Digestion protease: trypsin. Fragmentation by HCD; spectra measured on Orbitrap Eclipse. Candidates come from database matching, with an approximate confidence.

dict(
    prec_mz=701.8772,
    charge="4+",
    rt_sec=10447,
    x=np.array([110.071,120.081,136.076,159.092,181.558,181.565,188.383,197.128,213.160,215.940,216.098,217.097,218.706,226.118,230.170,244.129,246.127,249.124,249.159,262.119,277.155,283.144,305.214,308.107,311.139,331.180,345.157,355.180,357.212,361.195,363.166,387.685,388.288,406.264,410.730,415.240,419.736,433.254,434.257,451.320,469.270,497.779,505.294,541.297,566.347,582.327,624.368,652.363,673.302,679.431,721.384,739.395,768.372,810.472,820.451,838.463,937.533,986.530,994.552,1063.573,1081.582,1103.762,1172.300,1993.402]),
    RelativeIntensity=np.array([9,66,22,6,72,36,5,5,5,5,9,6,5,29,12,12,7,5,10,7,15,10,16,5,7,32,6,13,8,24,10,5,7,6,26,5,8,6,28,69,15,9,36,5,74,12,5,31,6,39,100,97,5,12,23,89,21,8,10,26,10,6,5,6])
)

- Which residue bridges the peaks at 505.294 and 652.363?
  Delta = 147.069; match: phenylalanine (F) (residue mass 147.068).

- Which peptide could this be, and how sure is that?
  (tmtpro)-EAFSVVGSVLYFTNFC(cam)LDK(tmtpro) (confident, 99%)

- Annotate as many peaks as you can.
    120.081 imm. F
  136.076 imm. Y
  213.160 int VL
  216.098 int TN
  226.118 int VGS-H2O
  244.129 int VGS
  249.124 int FT
  249.159 int LY-CO
  262.119 int NF
  277.155 int LY
  283.144 int YF-CO
  305.214 intact tag
  308.107 int FC(cam)
  311.139 int YF
  345.157 int FTN-H2O
  357.212 int GSVL
  363.166 int FTN
  406.264 a1+
  434.257 b1+
  451.320 y1+
  505.294 b2+
  566.347 y2+
  624.368 a3+
  652.363 b3+
  679.431 y3+
  721.384 b4-H2O+
  739.395 b4+
  810.472 a5+
  820.451 b5-H2O+
  838.463 b5+
  937.533 b6+
  986.530 y5+
  994.552 b7+
  1063.573 b8-H2O+
  1081.582 b8+